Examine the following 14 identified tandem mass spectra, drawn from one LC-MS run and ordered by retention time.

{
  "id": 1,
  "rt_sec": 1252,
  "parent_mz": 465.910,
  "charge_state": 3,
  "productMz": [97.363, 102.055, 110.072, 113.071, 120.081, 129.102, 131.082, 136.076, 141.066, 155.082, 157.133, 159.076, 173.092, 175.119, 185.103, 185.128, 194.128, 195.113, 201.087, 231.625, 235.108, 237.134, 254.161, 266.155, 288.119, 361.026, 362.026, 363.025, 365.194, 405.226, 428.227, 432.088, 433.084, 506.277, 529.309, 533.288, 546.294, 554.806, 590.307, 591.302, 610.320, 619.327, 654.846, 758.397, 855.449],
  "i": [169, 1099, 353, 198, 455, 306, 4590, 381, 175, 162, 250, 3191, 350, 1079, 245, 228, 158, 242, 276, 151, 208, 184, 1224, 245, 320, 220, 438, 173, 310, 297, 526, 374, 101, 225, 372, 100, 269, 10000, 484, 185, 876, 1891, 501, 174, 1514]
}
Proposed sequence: SAEPRPPAGQMVR
How sure: almost certain
Could also be: none found
Mods: none; Theoretical neutral mass: 1394.7089 Da; Protein's organism: Paracoccus denitrificans
Assigned peaks:
imm. E: 102.055
a2: 131.082
b2-H2O: 141.066
b2: 159.076
int AE-CO: 173.092
y1: 175.119
int PP: 195.113
int AE: 201.087
int PR: 254.161
b3: 288.119
y3: 405.226
y8²⁺: 428.227
y9²⁺: 506.277
y4: 533.288
y10-NH3²⁺: 546.294
y10²⁺: 554.806
y5: 590.307
y11-H2O²⁺: 610.320
y11²⁺: 619.327
y12²⁺: 654.846
y7: 758.397
y8: 855.449

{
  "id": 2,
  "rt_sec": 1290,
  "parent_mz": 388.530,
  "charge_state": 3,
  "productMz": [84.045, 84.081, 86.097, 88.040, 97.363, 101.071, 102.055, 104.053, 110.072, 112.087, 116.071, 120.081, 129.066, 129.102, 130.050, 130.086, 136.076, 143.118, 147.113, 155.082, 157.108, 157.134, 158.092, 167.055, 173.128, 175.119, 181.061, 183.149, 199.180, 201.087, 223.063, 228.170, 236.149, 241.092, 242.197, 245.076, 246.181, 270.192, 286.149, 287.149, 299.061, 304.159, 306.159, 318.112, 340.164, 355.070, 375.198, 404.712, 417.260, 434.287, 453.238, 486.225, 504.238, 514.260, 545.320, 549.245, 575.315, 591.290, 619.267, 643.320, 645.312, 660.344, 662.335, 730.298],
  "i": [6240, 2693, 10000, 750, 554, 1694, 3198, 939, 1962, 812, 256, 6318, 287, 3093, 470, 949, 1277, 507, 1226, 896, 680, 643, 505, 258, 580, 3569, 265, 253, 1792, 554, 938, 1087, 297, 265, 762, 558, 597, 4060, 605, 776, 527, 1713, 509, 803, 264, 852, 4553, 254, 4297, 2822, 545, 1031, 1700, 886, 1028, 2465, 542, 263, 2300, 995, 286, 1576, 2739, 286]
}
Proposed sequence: RLFQDEAER
How sure: almost certain
Could also be: none found
Mods: none; Theoretical neutral mass: 1162.5731 Da; Protein's organism: Paracoccus denitrificans
Assigned peaks:
imm. E-H2O: 84.045
imm. L/I: 86.097
imm. D: 88.040
imm. Q: 101.071
imm. E: 102.055
imm. R-NH3: 112.087
imm. F: 120.081
y1-H2O: 157.108
y1-NH3: 158.092
y1: 175.119
int EA: 201.087
a2: 242.197
int DE: 245.076
b2: 270.192
y2-H2O: 286.149
y2: 304.159
y3: 375.198
b3: 417.260
y4: 504.238
b4: 545.320
y5: 619.267
b5-NH3: 643.320
b5: 660.344
y6-NH3: 730.298

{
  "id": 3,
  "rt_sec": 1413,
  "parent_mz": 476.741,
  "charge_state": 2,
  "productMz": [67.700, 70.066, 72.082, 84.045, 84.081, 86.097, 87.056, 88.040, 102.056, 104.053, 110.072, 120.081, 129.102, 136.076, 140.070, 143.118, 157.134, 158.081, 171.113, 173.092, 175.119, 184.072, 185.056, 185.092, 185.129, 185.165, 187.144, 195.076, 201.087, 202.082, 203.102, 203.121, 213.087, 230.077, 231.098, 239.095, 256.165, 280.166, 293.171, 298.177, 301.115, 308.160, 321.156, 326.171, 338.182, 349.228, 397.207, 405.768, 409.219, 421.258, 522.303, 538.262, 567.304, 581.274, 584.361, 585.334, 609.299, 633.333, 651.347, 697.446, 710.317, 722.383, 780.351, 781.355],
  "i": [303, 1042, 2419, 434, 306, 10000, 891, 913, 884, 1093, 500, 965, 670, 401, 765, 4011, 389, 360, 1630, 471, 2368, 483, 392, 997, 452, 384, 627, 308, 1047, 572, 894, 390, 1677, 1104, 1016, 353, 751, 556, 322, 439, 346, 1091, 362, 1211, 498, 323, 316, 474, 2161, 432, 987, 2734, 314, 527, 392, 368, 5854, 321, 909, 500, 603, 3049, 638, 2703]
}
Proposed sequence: ETIAEAYR
How sure: almost certain
Could also be: none found
Mods: none; Theoretical neutral mass: 951.4662 Da; Protein's organism: Paracoccus denitrificans
Assigned peaks:
imm. E-H2O: 84.045
imm. L/I: 86.097
a1: 102.056
imm. Y: 136.076
int IA-CO: 157.134
int AE-CO: 173.092
y1: 175.119
int IA: 185.129
int AE: 201.087
a2: 203.102
b2-H2O: 213.087
b2: 231.098
y2-NH3: 321.156
b3-H2O: 326.171
y2: 338.182
b4-H2O: 397.207
y3: 409.219
y4: 538.262
y5: 609.299
y6: 722.383

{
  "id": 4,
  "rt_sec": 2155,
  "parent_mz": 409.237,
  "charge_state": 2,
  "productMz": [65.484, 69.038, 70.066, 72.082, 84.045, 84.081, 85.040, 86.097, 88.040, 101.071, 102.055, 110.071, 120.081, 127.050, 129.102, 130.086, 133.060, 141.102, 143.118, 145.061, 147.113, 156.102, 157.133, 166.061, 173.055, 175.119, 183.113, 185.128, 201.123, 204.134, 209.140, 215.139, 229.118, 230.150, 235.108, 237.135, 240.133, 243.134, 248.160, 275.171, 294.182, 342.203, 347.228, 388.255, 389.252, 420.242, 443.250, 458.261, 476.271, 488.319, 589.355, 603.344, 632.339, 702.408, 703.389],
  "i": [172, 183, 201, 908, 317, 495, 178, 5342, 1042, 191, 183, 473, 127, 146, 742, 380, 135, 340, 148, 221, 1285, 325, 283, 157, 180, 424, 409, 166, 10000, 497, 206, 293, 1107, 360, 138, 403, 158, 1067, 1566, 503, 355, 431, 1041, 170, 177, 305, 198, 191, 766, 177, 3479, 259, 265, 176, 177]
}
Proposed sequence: DILEVTK
How sure: almost certain
Could also be: none found
Mods: none; Theoretical neutral mass: 816.4593 Da; Protein's organism: Paracoccus denitrificans
Assigned peaks:
imm. V: 72.082
imm. E-H2O: 84.045
imm. K-NH3: 84.081
imm. L/I: 86.097
a1: 88.040
imm. E: 102.055
y1-H2O: 129.102
y1-NH3: 130.086
y1: 147.113
a2: 201.123
int LE-CO: 215.139
b2: 229.118
y2-H2O: 230.150
int LE: 243.134
y2: 248.160
b3: 342.203
y3: 347.228
int LEVT: 443.250
y4-H2O: 458.261
y4: 476.271
y5: 589.355

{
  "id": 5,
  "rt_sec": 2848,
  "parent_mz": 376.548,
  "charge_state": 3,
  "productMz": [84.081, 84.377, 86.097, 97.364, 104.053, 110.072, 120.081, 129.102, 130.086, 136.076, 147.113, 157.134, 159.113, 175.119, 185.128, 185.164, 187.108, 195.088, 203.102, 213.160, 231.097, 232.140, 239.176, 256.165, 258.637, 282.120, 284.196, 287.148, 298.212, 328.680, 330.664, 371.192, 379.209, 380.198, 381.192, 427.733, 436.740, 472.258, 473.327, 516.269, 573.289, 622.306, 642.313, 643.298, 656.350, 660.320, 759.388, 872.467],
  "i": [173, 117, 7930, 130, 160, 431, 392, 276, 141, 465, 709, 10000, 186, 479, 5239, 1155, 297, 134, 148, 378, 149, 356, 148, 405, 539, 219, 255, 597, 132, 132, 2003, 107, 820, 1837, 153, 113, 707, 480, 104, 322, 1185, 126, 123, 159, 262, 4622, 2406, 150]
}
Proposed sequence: ALALVSGHFGR
How sure: almost certain
Could also be: none found
Mods: none; Theoretical neutral mass: 1126.6247 Da; Protein's organism: Paracoccus denitrificans
Assigned peaks:
imm. L/I: 86.097
imm. H: 110.072
imm. F: 120.081
a2: 157.134
int VS-CO: 159.113
y1: 175.119
b2: 185.128
int LV-CO: 185.164
int VS: 187.108
int GH: 195.088
int LV: 213.160
y2: 232.140
b3: 256.165
y4²⁺: 258.637
int SGH: 282.120
int ALV: 284.196
y5²⁺: 287.148
int LAL: 298.212
y6²⁺: 330.664
y7-H2O²⁺: 371.192
y3: 379.209
y7²⁺: 380.198
y8-H2O²⁺: 427.733
y8²⁺: 436.740
y9²⁺: 472.258
y4: 516.269
y5: 573.289
y6-H2O: 642.313
y6-NH3: 643.298
y6: 660.320
y7: 759.388
y8: 872.467

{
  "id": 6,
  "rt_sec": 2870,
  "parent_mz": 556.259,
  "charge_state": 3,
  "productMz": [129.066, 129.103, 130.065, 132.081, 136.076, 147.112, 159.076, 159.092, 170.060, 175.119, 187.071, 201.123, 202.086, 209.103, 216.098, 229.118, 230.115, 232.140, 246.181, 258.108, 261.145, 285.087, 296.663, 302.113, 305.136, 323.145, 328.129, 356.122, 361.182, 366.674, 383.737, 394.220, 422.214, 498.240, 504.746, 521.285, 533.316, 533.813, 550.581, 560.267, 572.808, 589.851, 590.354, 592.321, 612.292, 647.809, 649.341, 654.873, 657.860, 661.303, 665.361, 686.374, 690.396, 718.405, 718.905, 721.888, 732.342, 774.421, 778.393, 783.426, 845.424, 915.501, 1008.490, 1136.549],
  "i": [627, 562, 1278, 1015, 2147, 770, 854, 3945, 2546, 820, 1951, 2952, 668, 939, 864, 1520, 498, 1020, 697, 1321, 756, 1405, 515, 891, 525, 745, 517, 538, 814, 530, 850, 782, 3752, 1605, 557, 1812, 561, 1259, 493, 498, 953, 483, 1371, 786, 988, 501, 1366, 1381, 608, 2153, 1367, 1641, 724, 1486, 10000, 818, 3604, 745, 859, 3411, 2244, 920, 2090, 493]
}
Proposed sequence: WDAASQYLAYHEGR
How sure: almost certain
Could also be: none found
Mods: none; Theoretical neutral mass: 1665.7536 Da; Protein's organism: Paracoccus denitrificans
Assigned peaks:
imm. Y: 136.076
imm. W: 159.092
y1: 175.119
int AAS: 230.115
y2: 232.140
int DAA: 258.108
b2: 302.113
y3: 361.182
y6²⁺: 366.674
y4: 498.240
y8²⁺: 504.746
parent-NH3³⁺: 550.581
y9-NH3²⁺: 560.267
y10²⁺: 612.292
y11²⁺: 647.809
y5: 661.303
y6: 732.342
y7: 845.424
y8: 1008.490
y9: 1136.549
Probably co-isolated: HANVVAGEAGGITQHIGAYQVK [z=4] - y1 147.112, b2 209.103, y2 246.181, b3 323.145, b4 422.214, b5 521.285, b6 592.321, b7 649.341, y6 665.361, y8 915.501

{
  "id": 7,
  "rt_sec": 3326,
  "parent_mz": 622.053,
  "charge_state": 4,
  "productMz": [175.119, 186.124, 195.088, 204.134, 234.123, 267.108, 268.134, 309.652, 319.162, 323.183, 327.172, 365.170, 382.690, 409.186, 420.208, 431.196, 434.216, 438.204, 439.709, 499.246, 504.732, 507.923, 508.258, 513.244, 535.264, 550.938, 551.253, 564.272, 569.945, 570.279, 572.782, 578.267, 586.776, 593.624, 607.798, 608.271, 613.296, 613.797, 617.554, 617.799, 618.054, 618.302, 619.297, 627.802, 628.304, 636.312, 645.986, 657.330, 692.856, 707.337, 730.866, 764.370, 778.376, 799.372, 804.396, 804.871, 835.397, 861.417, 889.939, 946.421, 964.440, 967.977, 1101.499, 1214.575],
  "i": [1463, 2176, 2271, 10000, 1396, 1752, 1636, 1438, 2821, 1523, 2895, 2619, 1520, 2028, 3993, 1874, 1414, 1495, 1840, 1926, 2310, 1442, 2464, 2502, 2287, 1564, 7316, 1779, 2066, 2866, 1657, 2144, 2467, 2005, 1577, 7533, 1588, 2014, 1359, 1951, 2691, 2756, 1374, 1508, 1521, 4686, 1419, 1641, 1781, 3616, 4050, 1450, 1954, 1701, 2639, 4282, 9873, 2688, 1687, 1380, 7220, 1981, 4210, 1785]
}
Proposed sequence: HGKPDTQNFFVLHEGAVGMTDGK
How sure: almost certain
Could also be: none found
Mods: none; Theoretical neutral mass: 2484.1856 Da; Protein's organism: Paracoccus denitrificans
Assigned peaks:
y2-H2O: 186.124
b2: 195.088
y2: 204.134
int HE: 267.108
b5²⁺: 268.134
b6-H2O²⁺: 309.652
y3: 319.162
b3: 323.183
b7²⁺: 382.690
int NFF: 409.186
y4: 420.208
b8-NH3²⁺: 431.196
b8²⁺: 439.709
b9-NH3²⁺: 504.732
b13³⁺: 507.923
int NFFV: 508.258
b9²⁺: 513.244
b5: 535.264
b14³⁺: 550.938
y5: 551.253
b15³⁺: 569.945
b15³⁺ isotope: 570.279
b10-NH3²⁺: 578.267
b10²⁺: 586.776
b16³⁺: 593.624
y12²⁺: 607.798
y6: 608.271
parent-H2O⁴⁺: 617.554
parent-NH3⁴⁺: 617.799
parent-NH3⁴⁺ isotope: 618.054
b6-H2O: 618.302
b11-NH3²⁺: 627.802
b11-NH3²⁺ isotope: 628.304
b6: 636.312
y13²⁺: 657.330
b12²⁺: 692.856
y7: 707.337
y14²⁺: 730.866
b7: 764.370
y8: 778.376
y15²⁺: 804.396
y9: 835.397
y16²⁺: 861.417
b16²⁺: 889.939
y10-H2O: 946.421
y10: 964.440
b18²⁺: 967.977
y11: 1101.499
y12: 1214.575

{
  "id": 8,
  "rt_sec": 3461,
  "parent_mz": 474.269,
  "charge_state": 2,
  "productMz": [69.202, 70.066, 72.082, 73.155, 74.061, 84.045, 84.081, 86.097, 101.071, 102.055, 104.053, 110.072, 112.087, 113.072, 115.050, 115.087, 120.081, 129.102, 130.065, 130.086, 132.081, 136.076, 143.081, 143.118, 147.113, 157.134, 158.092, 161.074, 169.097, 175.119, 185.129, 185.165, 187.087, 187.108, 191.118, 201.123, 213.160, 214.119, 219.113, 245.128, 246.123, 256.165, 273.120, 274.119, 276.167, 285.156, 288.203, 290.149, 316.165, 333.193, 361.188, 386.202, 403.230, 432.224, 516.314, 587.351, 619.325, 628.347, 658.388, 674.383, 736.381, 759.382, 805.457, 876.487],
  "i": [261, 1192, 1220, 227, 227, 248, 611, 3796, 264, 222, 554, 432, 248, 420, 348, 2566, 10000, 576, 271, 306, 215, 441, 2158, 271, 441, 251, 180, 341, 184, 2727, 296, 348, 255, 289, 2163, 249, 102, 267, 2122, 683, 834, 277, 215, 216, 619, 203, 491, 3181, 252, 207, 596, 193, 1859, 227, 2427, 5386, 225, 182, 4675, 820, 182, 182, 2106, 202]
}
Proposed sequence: AAFAALIDR
How sure: almost certain
Could also be: none found
Mods: none; Theoretical neutral mass: 946.5236 Da; Protein's organism: Paracoccus denitrificans
Assigned peaks:
imm. L/I: 86.097
imm. R-NH3: 112.087
a2: 115.087
imm. F: 120.081
b2: 143.081
int AL-CO: 157.134
y1-NH3: 158.092
y1: 175.119
int AL: 185.129
int AF-CO: 191.118
int AF: 219.113
int AAL: 256.165
y2-NH3: 273.120
b3: 290.149
a4: 333.193
b4: 361.188
y3-NH3: 386.202
y3: 403.230
b5: 432.224
y4: 516.314
y5: 587.351
b7: 658.388
y7: 805.457
y8: 876.487

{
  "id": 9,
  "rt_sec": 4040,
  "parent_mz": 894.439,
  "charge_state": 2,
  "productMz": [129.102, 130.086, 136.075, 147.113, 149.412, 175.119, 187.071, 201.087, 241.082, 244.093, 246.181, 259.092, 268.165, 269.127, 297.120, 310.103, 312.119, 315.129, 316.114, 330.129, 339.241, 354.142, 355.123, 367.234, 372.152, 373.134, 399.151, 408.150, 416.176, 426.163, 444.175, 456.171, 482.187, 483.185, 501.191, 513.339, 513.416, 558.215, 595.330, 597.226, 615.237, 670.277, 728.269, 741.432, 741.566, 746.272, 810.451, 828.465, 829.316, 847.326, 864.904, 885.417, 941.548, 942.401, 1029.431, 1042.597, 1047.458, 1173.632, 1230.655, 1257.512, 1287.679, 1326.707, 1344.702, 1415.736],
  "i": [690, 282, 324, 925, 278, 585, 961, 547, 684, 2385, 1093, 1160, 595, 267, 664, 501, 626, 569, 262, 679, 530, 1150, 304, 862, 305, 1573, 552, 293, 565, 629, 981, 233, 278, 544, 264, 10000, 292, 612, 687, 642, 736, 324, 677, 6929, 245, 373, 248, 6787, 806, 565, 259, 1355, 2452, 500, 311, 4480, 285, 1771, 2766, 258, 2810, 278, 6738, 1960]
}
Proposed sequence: GGEEAGGGMTLSPMPGLVK
How sure: almost certain
Could also be: none found
Mods: none; Theoretical neutral mass: 1786.8594 Da; Protein's organism: Paracoccus denitrificans
Assigned peaks:
y1-H2O: 129.102
y1-NH3: 130.086
y1: 147.113
int GE: 187.071
int EA: 201.087
int EE-H2O: 241.082
b3: 244.093
y2: 246.181
int EE: 259.092
int PGL: 268.165
int EEA-H2O: 312.119
int EAGG: 315.129
int GEE: 316.114
int EEA: 330.129
b4-H2O: 355.123
int PGLV: 367.234
b4: 373.134
a5: 416.176
b5-H2O: 426.163
b5: 444.175
b6-H2O: 483.185
b6: 501.191
y5: 513.339
b7: 558.215
int PMPGLV: 595.330
b8-H2O: 597.226
b8: 615.237
b9-H2O: 728.269
y7: 741.432
b9: 746.272
y8-H2O: 810.451
y8: 828.465
b10-H2O: 829.316
b10: 847.326
y9: 941.548
b11-H2O: 942.401
b12-H2O: 1029.431
y10: 1042.597
y11: 1173.632
y12: 1230.655
y13: 1287.679
y14: 1344.702
y15: 1415.736

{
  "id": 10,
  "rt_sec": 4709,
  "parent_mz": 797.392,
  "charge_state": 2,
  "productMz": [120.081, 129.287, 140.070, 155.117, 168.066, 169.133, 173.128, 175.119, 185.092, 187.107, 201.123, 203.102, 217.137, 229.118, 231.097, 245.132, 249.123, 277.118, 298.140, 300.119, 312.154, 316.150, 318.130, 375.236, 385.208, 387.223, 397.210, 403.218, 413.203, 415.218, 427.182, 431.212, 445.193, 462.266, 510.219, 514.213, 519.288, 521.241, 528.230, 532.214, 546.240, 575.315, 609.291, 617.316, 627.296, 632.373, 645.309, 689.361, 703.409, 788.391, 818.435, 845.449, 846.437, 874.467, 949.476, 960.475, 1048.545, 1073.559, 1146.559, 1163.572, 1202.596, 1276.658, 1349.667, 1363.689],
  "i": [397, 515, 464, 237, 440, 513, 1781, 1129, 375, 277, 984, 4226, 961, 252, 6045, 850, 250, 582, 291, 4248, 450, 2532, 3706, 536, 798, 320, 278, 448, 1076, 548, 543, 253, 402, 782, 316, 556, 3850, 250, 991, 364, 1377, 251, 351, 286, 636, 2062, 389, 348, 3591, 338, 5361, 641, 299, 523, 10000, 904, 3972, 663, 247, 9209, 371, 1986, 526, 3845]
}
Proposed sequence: TESIDVMDALGSSIR
How sure: almost certain
Could also be: none found
Mods: none; Theoretical neutral mass: 1592.7716 Da; Protein's organism: Paracoccus denitrificans
Assigned peaks:
int SI-CO: 173.128
y1: 175.119
int SI: 201.123
a2: 203.102
int ID: 229.118
b2: 231.097
int SID-H2O: 298.140
b3-H2O: 300.119
int SID: 316.150
b3: 318.130
y3: 375.236
a4: 403.218
b4-H2O: 413.203
int SIDV: 415.218
b4: 431.212
int ESID: 445.193
y4: 462.266
y5: 519.288
b5-H2O: 528.230
b5: 546.240
a6: 617.316
b6-H2O: 627.296
y6: 632.373
b6: 645.309
y7: 703.409
parent-H2O²⁺: 788.391
y8: 818.435
y9: 949.476
y10: 1048.545
y11: 1163.572
y12: 1276.658
y13: 1363.689

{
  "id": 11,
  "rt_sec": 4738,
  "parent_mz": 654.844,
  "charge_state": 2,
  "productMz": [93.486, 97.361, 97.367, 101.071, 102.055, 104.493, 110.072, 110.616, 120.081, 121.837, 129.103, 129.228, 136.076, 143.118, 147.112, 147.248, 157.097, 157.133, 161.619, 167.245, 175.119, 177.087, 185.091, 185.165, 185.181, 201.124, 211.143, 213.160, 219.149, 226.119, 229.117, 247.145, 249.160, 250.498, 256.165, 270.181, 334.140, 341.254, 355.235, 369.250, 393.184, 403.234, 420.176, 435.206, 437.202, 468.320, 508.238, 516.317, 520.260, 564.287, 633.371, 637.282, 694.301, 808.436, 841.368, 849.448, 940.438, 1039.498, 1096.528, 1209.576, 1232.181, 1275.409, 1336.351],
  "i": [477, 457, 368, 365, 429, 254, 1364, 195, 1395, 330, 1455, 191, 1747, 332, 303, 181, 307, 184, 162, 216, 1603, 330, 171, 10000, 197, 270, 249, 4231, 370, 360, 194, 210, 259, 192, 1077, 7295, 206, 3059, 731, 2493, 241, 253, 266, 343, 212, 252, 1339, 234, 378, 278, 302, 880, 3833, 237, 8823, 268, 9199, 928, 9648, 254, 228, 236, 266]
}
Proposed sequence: VIGVVFGEAMMR
How sure: almost certain
Could also be: none found
Mods: none; Theoretical neutral mass: 1307.6730 Da; Protein's organism: Paracoccus denitrificans
Assigned peaks:
imm. E: 102.055
imm. F: 120.081
int GV-CO: 129.103
int GV: 157.097
y1: 175.119
a2: 185.165
b2: 213.160
int VF-CO: 219.149
int VF: 247.145
int GVV: 256.165
b3: 270.181
int FGE: 334.140
a4: 341.254
b4: 369.250
int GVVF: 403.234
y3-NH3: 420.176
y3: 437.202
b5: 468.320
y4: 508.238
y9²⁺: 520.260
y5: 637.282
y6: 694.301
y7: 841.368
y8: 940.438
y9: 1039.498
y10: 1096.528

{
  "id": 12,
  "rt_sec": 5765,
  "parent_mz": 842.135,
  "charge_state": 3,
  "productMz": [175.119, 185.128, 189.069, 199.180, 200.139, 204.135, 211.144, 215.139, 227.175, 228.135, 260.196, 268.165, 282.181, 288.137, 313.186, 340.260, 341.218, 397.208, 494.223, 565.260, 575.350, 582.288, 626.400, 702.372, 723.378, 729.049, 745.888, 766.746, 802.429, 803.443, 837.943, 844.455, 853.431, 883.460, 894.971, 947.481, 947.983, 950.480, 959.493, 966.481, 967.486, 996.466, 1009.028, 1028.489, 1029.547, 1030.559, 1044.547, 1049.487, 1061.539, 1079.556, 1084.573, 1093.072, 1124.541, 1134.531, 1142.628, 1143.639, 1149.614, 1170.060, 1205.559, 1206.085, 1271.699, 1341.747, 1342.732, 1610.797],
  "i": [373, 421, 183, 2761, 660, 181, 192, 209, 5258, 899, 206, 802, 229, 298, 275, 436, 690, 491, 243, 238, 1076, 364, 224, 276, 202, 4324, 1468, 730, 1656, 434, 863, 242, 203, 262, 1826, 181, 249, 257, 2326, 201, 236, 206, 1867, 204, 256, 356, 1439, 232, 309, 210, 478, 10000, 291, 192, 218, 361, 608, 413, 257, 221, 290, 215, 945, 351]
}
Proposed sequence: ILIPAVENAISANAFRPGDVLTSR
How sure: almost certain
Could also be: none found
Mods: none; Theoretical neutral mass: 2523.3809 Da; Protein's organism: Paracoccus denitrificans
Assigned peaks:
y1: 175.119
int AI: 185.128
a2: 199.180
int IP: 211.144
int LT: 215.139
b2: 227.175
int PAV: 268.165
int IPA: 282.181
b3: 340.260
int PAVE: 397.208
y5: 575.350
int PAVENA: 582.288
y13²⁺: 702.372
y21³⁺: 729.049
y14²⁺: 745.888
y22³⁺: 766.746
y15²⁺: 802.429
y16²⁺: 837.943
y8: 844.455
y17²⁺: 894.971
y18-H2O²⁺: 950.480
y18²⁺: 959.493
y19²⁺: 1009.028
y20²⁺: 1044.547
y21²⁺: 1093.072
y22²⁺: 1149.614

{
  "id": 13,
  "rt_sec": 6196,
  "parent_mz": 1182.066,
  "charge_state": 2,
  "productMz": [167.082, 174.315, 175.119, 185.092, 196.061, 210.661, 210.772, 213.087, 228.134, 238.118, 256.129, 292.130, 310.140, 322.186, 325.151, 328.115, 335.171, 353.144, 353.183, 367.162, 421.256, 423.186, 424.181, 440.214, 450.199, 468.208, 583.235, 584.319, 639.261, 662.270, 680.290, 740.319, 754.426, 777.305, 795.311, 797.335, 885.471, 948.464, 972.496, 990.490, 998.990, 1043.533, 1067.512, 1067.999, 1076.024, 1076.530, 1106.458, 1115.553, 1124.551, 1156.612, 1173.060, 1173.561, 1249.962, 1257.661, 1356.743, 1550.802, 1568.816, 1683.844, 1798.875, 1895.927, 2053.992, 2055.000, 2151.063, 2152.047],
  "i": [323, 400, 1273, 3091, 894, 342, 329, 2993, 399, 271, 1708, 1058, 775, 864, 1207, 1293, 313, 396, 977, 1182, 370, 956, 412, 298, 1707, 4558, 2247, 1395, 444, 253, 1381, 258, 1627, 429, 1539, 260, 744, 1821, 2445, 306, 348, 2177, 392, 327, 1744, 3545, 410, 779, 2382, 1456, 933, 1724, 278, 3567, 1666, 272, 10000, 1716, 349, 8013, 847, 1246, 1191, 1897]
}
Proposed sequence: DPPGTPDDPDVTLASMGIYVFR
How sure: almost certain
Could also be: none found
Mods: none; Theoretical neutral mass: 2362.1151 Da; Protein's organism: Paracoccus denitrificans
Assigned peaks:
y1: 175.119
a2: 185.092
b2: 213.087
int PGT-H2O: 238.118
int PGT: 256.129
b3-H2O: 292.130
b3: 310.140
y2: 322.186
int PDD: 328.115
int PPGT: 353.183
b4: 367.162
y3: 421.256
a5: 440.214
b5-H2O: 450.199
b5: 468.208
int PGTPDD: 583.235
y4: 584.319
int PDDPDV: 639.261
b7-H2O: 662.270
b7: 680.290
y6: 754.426
b8-H2O: 777.305
b8: 795.311
y7: 885.471
y17²⁺: 948.464
y8: 972.496
y18²⁺: 998.990
y9: 1043.533
y20-NH3²⁺: 1067.512
y20²⁺: 1076.024
y20²⁺ isotope: 1076.530
b11: 1106.458
y21-H2O²⁺: 1115.553
y21²⁺: 1124.551
y10: 1156.612
parent-H2O²⁺: 1173.060
parent-NH3²⁺: 1173.561
y11: 1257.661
y12: 1356.743
y14-H2O: 1550.802
y14: 1568.816
y15: 1683.844
y16: 1798.875
y17: 1895.927
y19: 2053.992
y19 isotope: 2055.000
y20: 2151.063

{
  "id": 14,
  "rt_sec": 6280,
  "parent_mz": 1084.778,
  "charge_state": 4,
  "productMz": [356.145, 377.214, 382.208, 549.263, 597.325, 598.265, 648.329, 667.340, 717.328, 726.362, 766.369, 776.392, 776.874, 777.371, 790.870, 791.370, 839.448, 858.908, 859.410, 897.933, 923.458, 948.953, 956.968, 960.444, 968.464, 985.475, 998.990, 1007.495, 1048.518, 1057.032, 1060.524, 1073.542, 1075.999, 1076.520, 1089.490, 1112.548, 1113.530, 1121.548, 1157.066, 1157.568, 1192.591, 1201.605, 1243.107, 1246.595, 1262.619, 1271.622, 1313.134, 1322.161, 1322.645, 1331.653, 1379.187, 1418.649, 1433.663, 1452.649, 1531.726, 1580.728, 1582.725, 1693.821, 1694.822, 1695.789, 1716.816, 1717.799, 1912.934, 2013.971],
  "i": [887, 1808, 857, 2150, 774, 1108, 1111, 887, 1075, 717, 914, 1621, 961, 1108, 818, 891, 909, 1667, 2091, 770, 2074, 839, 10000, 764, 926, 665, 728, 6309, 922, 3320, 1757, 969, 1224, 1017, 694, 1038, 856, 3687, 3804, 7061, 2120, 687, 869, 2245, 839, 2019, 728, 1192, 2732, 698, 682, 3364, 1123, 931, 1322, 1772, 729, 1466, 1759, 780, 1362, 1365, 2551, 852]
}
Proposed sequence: IKPEELESFQECFLTGTAAEVTPVGQIGDWHFQVGDTTR
How sure: highly likely
Could also be: none found
Protein's organism: Paracoccus denitrificans
Assigned peaks:
int PEE: 356.145
y3: 377.214
int PVGQ: 382.208
y5: 549.263
b5: 597.325
y6: 648.329
b12²⁺: 717.328
y13²⁺: 766.369
y7: 776.392
b13²⁺: 790.870
b13²⁺ isotope: 791.370
b7: 839.448
y15²⁺: 858.908
y15²⁺ isotope: 859.410
b15²⁺: 897.933
y8: 923.458
y17²⁺: 956.968
y18-NH3²⁺: 998.990
y18²⁺: 1007.495
y19-NH3²⁺: 1048.518
y19²⁺: 1057.032
y9: 1060.524
b9: 1073.542
y20²⁺: 1121.548
y21²⁺: 1157.066
y21²⁺ isotope: 1157.568
y22²⁺: 1192.591
b10: 1201.605
y23²⁺: 1243.107
y10: 1246.595
y24-H2O²⁺: 1262.619
y24²⁺: 1271.622
y25-H2O²⁺: 1313.134
y25²⁺: 1322.161
y12: 1418.649
b12: 1433.663
y13: 1531.726
b13: 1580.728
b14: 1693.821
b14 isotope: 1694.822
y15: 1716.816
y17: 1912.934
y18: 2013.971

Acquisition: Organism(s): Paracoccus denitrificans SD1. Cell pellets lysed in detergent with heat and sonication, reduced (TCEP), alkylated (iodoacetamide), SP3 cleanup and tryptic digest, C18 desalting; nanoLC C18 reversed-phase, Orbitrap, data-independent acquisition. The sample: material: cells. The proteins had been digested by trypsin. Instrument: Orbitrap Exploris 480 (fragmentation by HCD).